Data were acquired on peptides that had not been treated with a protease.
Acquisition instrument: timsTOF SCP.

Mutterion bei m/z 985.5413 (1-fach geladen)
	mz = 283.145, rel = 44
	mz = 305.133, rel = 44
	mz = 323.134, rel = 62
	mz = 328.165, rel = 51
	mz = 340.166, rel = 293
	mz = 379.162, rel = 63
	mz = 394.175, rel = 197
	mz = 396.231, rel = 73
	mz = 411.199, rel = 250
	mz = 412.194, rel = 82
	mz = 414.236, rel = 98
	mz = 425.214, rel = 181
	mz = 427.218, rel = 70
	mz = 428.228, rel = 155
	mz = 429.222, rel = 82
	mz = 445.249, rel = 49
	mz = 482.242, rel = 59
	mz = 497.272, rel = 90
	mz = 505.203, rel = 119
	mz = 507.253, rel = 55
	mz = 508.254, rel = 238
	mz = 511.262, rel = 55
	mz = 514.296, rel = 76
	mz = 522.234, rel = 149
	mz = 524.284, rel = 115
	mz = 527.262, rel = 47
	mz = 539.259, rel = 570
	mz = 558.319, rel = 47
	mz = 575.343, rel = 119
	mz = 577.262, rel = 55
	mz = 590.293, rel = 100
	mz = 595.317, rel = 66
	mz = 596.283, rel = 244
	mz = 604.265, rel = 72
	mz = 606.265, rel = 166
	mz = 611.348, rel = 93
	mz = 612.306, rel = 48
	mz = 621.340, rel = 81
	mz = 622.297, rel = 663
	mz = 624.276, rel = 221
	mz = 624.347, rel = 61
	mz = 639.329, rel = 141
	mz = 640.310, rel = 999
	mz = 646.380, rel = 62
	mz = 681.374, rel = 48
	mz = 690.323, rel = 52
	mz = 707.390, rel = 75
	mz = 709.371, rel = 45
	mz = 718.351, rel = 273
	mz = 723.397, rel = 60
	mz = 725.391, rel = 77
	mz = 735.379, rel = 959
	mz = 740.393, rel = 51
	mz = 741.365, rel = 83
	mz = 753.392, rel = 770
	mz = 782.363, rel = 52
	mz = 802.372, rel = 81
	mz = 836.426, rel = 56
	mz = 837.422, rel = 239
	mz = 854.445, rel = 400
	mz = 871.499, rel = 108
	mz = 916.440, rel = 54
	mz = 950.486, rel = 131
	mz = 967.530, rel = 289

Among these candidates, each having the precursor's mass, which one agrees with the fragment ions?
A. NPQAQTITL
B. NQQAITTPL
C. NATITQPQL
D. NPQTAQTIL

A, that is, NPQAQTITL.

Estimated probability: 99%
Assigned peaks: 328.165 internal-QAQ, 340.166 b(3), 394.175 b(4)-NH3, 411.199 b(4), 414.236 internal-AQTI, 425.214 internal-PQAQ, 511.262 a(5), 522.234 b(5)-NH3, 539.259 b(5), 558.319 y(5)-NH3, 575.343 y(5), 612.306 a(6), 622.297 b(6)-H2O, 640.310 b(6), 646.380 y(6), 725.391 a(7), 735.379 b(7)-H2O, 753.392 b(7), 836.426 b(8)-H2O, 837.422 b(8)-NH3, 854.445 b(8), 871.499 y(8), 967.530 p-H2O